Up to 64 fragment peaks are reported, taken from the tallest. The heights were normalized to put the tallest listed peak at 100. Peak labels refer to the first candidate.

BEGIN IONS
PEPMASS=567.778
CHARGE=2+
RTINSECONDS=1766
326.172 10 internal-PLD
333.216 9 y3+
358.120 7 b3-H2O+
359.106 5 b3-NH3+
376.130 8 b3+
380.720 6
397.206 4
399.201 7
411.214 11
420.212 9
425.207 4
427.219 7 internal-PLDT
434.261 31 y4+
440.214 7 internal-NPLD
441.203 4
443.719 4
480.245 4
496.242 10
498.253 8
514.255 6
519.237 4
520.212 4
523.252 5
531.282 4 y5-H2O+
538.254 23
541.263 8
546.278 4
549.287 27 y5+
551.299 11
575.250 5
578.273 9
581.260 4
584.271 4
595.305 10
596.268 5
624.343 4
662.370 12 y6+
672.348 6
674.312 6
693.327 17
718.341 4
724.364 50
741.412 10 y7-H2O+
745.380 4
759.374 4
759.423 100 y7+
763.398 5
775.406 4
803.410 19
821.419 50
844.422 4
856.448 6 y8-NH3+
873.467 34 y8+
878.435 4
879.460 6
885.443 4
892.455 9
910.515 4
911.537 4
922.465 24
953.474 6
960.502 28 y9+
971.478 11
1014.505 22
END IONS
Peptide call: C(+71.04)SNPLDTSVK
Confidence in the match: 99%
Could also be: none in contention
Elemental formula: C46H79N13O18S; Explained intensity: 41%; Bonds covered: 7 of 9; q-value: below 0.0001; Measured neutral mass: 1133.541 Da

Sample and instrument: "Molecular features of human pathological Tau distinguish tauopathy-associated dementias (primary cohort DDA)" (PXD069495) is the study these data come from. The sample derives from Homo sapiens. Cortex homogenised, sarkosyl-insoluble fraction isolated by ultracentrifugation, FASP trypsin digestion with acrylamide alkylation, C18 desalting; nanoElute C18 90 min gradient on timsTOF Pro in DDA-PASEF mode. The sample: material: cerebral cortex; clinical group: Alzheimer disease; extract: sarkosyl-insoluble fraction. Proteins were subjected to digestion with trypsin. The spectra were recorded on timsTOF Pro.